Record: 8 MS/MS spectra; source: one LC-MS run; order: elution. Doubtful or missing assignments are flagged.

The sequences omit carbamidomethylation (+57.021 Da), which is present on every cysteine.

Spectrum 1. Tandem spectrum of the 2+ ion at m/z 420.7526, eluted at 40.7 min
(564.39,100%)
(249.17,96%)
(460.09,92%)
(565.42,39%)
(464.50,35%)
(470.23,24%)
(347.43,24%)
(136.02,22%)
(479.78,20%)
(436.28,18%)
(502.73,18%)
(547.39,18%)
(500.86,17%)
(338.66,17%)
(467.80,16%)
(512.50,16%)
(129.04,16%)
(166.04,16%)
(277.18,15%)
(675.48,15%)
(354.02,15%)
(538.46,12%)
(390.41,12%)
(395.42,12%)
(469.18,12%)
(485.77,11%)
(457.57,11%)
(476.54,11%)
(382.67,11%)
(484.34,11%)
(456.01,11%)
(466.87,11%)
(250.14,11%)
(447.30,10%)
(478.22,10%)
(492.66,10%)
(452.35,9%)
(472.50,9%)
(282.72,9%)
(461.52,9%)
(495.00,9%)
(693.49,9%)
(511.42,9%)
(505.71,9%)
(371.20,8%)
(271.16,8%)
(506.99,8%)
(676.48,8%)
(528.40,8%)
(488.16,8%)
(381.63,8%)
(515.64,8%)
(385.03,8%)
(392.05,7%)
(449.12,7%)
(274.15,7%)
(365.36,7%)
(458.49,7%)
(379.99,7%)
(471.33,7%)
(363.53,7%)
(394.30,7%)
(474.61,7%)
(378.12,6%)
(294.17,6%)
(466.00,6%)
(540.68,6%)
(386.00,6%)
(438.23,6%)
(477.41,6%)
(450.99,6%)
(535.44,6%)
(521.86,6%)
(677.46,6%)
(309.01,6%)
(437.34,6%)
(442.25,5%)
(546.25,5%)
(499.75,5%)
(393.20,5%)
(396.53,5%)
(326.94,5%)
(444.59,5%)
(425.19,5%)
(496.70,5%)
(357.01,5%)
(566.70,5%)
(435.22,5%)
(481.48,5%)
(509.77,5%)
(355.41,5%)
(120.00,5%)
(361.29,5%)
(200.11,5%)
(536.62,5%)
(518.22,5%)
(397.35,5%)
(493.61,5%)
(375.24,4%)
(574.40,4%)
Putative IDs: no reliable match
Precursor neutral mass: 839.491 Da

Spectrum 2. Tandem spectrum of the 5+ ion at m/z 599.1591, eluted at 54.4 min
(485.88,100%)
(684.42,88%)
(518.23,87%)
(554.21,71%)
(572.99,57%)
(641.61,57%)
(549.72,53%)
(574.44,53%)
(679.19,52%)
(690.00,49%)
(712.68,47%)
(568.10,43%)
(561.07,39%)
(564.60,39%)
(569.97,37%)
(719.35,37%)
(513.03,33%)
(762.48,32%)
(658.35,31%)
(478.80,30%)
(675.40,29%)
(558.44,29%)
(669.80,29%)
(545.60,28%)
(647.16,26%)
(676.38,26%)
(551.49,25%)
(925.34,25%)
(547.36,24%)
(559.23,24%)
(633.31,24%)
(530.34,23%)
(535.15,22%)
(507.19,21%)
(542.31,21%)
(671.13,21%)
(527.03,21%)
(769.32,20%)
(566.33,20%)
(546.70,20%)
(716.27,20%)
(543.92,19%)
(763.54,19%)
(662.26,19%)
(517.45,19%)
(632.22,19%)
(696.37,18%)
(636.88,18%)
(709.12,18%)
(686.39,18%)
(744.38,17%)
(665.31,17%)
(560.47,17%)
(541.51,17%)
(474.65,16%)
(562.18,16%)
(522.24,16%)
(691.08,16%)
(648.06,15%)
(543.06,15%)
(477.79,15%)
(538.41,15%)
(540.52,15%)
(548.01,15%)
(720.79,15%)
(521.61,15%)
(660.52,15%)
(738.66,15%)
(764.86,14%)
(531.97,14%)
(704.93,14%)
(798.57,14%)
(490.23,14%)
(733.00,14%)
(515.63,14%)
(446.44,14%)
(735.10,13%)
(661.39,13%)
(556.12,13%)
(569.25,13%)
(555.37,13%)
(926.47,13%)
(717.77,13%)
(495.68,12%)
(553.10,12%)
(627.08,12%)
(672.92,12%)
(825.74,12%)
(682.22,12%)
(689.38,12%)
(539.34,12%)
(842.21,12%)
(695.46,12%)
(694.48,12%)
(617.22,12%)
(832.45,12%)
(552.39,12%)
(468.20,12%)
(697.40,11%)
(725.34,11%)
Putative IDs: {"GRVRTKTTKRASRVVIEKYYPRLTL": "weak"}
Precursor neutral mass: 2990.759 Da
Fragment assignments:
| m/z | ion |
|---|---|
| 690.00 | b18+++ |
| 762.48 | y6 |
| 763.54 | y6 isotope |

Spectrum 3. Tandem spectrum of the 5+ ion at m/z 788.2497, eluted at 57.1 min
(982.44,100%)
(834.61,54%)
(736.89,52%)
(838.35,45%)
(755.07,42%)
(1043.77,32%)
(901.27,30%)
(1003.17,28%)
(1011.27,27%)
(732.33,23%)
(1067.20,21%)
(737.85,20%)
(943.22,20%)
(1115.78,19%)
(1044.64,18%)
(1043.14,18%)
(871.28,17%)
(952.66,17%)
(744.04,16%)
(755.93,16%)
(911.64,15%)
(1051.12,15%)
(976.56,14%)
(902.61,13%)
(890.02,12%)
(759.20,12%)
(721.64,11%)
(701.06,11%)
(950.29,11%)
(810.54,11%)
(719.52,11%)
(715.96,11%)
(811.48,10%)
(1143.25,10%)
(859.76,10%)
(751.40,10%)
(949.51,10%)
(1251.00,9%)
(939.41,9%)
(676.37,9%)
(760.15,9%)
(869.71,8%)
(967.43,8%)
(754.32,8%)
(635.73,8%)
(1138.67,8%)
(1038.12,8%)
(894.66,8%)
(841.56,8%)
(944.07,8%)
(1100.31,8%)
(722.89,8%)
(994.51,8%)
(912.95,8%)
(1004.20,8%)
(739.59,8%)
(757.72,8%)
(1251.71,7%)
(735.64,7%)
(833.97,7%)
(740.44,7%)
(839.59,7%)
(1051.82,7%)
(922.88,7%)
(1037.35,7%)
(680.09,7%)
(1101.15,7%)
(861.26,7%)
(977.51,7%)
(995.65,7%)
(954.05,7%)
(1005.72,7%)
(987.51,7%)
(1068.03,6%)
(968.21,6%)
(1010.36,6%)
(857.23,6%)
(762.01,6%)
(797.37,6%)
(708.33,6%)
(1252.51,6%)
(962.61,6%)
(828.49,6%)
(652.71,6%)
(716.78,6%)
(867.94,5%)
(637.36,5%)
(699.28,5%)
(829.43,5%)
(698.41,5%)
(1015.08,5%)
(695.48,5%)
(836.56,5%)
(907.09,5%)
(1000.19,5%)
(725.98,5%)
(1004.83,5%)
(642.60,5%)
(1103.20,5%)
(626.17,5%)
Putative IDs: {"APKSKKVAPSPFAQPKAAKTTKNPLFVSRPRSFGIGQ": "strong"}
Formula: C180H294N52O47
Error: -2.4 ppm
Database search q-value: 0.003
Protein's organism: Schizosaccharomyces pombe
Precursor neutral mass: 3936.212 Da
Fragment assignments:
| m/z | ion |
|---|---|
| 719.52 | b14++ |
| 739.59 | b7 |
| 755.07 | b22+++ |
| 810.54 | b8 |
| 834.61 | y23+++ |
| 838.35 | y15++ |
| 952.66 | y17++ |
| 967.43 | b19++ |
| 1003.17 | y18++ |
| 1067.20 | y19++ or y30+++ |
| 1251.00 | y23++ |

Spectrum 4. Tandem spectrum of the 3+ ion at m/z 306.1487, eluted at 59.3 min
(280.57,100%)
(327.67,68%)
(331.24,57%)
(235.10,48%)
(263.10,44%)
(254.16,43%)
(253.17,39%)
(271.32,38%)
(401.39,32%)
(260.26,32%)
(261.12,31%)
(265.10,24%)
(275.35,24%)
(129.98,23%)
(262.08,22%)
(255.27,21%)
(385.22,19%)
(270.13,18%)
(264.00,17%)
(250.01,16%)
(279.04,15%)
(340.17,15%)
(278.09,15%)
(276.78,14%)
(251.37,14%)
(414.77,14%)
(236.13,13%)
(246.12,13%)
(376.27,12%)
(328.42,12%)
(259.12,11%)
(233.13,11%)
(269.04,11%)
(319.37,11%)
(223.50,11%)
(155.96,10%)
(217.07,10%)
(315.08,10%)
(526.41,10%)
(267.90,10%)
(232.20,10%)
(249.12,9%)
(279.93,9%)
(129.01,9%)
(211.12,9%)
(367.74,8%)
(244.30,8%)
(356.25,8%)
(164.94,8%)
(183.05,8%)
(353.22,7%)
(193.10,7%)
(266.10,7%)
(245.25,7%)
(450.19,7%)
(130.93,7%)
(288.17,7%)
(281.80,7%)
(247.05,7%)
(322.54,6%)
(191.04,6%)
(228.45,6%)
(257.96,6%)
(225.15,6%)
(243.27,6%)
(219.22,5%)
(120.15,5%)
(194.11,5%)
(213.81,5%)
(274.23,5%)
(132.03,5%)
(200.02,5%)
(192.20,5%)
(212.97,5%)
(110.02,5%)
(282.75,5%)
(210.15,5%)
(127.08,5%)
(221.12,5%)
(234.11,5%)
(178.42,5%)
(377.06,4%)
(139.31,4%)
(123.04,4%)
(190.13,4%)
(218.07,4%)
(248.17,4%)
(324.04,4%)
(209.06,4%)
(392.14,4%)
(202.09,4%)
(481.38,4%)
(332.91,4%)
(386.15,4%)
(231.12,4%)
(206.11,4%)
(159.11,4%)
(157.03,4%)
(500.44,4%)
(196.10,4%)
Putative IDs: {"DFKWSPH": "strong"}
Formula: C44H57N11O11
Error: +0.4 ppm
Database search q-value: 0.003
Protein's organism: Schizosaccharomyces pombe
Precursor neutral mass: 915.424 Da
Fragment assignments:
| m/z | ion |
|---|---|
| 120.15 | F immonium |
| 155.96 | y1 |
| 159.11 | W immonium |
| 235.10 | a2 or y2-H2O |
| 253.17 | y2 |
| 263.10 | b2 |
| 327.67 | y5++ |
| 340.17 | y3 |
| 401.39 | y6++ |

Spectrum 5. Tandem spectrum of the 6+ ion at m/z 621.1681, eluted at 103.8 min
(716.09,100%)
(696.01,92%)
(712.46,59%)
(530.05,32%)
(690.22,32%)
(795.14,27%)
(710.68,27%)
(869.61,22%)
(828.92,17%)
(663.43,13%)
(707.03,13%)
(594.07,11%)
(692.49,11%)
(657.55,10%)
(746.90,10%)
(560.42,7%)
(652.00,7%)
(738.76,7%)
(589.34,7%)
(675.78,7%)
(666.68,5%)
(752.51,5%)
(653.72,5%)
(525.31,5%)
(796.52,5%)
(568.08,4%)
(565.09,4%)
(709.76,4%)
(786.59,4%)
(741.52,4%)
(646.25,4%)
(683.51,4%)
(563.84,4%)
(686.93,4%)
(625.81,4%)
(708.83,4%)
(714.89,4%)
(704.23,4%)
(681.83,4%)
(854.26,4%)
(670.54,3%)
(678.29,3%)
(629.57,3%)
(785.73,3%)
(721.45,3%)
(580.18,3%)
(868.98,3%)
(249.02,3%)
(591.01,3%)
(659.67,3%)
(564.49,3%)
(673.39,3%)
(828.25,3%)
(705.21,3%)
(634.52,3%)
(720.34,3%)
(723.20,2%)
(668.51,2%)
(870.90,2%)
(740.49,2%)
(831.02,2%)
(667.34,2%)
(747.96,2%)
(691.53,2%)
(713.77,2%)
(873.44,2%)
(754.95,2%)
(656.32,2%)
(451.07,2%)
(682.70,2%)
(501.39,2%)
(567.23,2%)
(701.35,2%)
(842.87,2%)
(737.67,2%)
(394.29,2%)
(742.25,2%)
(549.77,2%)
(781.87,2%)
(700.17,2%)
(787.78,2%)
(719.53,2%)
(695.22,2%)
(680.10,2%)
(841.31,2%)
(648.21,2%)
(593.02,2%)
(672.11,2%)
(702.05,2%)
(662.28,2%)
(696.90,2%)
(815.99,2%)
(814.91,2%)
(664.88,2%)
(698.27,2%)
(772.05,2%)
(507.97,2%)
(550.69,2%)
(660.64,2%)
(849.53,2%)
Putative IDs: none found
Precursor neutral mass: 3720.965 Da

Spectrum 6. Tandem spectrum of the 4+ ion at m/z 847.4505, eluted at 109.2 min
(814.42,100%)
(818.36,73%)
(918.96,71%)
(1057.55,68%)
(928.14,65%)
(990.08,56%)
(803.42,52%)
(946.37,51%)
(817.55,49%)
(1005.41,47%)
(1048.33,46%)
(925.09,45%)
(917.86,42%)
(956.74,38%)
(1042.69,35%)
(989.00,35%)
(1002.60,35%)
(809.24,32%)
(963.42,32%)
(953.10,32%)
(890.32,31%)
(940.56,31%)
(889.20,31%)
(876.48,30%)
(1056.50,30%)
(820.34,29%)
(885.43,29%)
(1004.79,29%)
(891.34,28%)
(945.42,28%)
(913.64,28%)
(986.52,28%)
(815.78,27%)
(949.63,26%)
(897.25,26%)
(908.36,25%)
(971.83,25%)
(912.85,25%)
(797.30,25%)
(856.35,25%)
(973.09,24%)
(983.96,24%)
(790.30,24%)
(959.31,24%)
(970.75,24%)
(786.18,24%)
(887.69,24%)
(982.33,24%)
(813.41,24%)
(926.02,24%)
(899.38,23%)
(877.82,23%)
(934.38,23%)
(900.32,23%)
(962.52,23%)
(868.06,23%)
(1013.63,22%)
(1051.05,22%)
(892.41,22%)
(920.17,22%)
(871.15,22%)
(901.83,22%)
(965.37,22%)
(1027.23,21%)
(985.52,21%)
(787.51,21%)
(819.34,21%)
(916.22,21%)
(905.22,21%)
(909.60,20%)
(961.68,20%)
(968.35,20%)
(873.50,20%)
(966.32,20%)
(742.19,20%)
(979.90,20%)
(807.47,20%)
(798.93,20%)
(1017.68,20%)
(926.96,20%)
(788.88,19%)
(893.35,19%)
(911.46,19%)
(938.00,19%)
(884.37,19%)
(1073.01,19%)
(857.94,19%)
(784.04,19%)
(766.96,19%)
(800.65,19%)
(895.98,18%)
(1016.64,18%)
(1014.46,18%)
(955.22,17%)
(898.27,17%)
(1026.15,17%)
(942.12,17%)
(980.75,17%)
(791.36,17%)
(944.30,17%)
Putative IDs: none found
Precursor neutral mass: 3385.773 Da

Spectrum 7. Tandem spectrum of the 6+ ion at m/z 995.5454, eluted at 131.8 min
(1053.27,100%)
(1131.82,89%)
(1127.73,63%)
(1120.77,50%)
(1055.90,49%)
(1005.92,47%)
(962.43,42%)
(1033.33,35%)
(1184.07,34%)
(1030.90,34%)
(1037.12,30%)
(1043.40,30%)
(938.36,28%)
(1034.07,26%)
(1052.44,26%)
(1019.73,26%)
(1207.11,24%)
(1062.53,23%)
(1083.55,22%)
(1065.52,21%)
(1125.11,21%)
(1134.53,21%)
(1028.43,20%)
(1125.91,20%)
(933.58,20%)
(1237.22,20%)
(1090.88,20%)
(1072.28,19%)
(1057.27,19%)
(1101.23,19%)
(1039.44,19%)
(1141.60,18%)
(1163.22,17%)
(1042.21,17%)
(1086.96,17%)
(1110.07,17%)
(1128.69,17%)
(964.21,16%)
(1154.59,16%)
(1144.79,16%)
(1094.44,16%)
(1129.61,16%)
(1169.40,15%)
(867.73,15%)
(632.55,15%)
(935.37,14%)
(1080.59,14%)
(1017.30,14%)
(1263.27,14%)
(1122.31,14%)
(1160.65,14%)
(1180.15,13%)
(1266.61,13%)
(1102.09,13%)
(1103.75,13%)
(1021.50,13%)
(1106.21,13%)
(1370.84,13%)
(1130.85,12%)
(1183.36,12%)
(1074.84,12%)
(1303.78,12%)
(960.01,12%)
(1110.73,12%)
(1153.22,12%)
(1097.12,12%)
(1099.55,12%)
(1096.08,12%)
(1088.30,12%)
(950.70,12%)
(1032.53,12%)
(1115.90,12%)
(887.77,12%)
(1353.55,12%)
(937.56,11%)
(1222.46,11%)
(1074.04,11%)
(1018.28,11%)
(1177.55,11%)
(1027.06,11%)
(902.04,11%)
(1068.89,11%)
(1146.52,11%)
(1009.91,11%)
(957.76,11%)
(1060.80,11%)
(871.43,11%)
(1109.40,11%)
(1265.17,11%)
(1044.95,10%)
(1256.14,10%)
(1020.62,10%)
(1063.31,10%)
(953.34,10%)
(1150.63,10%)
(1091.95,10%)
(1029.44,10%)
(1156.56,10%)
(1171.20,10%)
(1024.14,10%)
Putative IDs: unknown
Precursor neutral mass: 5967.229 Da

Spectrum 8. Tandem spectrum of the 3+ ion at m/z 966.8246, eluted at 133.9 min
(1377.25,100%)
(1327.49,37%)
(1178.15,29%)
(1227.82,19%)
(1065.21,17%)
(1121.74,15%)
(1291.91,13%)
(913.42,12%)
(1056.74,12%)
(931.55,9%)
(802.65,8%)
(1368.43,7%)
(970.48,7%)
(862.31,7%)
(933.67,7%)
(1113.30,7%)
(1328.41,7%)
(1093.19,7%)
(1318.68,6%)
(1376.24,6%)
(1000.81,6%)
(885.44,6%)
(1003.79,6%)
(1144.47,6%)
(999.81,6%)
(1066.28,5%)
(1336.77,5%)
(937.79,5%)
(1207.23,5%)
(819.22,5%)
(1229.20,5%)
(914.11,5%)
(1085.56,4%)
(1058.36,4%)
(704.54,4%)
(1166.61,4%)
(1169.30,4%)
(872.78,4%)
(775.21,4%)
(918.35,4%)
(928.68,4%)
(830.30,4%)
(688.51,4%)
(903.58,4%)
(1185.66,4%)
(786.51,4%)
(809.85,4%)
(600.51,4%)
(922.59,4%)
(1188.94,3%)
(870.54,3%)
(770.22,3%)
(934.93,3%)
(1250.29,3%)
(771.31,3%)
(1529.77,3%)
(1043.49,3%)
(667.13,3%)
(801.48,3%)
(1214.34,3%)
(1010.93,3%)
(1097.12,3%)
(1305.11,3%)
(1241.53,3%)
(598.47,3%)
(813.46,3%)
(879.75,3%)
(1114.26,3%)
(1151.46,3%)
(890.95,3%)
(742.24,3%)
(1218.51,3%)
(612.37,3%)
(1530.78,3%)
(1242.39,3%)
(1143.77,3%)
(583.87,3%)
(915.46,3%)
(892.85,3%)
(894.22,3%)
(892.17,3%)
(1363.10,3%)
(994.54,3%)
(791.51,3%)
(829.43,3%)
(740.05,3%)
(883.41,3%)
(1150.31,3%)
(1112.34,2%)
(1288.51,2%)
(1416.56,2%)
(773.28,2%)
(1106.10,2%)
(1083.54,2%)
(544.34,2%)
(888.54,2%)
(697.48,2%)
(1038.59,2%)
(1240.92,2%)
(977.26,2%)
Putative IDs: {"DELEDLSEEDLQLKNDLELLVQAVQ": "strong"}
Formula: C124H204N30O49
Error: +4.4 ppm
Precursor neutral mass: 2897.452 Da
Fragment assignments:
| m/z | ion |
|---|---|
| 544.34 | y5 |
| 913.42 | b8-H2O |
| 931.55 | b8 |
| 1065.21 | b18++ |
| 1121.74 | b19++ |
| 1178.15 | b20++ |
| 1227.82 | b21++ |
| 1288.51 | b11 |
| 1291.91 | b22++ |
| 1327.49 | b23++ or y23++ |
| 1416.56 | b12 |
| 1529.77 | b13 |
| 1530.78 | b13 isotope |

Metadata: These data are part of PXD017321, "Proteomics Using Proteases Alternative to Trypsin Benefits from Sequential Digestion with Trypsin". Sample origin: Schizosaccharomyces pombe OY26. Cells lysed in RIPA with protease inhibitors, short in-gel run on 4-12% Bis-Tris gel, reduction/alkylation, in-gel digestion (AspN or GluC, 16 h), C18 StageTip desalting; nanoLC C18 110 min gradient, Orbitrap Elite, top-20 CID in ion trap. Conditions of this sample: strain: oy26; material: whole cell lysate; extract: in-gel digest with AspN. The protein sample was treated with Asp-N for digestion. Note that the data were acquired on LTQ Orbitrap Elite with CID fragmentation. Fragments were measured at unit resolution, so match them within 0.5 m/z.